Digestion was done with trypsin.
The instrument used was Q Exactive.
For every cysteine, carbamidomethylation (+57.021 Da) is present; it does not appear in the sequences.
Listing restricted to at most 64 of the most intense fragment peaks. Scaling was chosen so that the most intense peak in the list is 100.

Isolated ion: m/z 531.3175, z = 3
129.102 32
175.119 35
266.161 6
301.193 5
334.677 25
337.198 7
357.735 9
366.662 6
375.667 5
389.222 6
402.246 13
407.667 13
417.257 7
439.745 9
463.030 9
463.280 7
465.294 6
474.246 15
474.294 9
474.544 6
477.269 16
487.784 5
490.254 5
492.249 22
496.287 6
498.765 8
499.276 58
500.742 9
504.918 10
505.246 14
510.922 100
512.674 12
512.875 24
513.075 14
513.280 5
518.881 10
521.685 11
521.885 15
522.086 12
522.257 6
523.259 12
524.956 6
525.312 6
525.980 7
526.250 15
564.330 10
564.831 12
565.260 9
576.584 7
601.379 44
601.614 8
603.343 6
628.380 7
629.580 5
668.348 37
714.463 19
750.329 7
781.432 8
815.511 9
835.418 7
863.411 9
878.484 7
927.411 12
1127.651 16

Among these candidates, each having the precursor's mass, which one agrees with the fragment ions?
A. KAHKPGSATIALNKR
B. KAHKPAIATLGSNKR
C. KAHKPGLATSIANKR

KAHKPGSATIALNKR (A). Matched b and y ions per candidate: 16 for A, 7 for B and 11 for C.

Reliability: confident
Fragment ions: 601.379 (y5); 175.119 (y1); 714.463 (y6); 1127.651 (y11); 564.831 (y11++ M+1); 564.330 (y11++); 357.735 (y6++); 439.745 (b9++); 815.511 (y7); 337.198 (b3); 878.484 (b9); 628.380 (y12++); 417.257 (y3); 496.287 (b10++); 389.222 (b8++); 525.312 (prec-H2O+++); 465.294 (b4); 301.193 (y5++)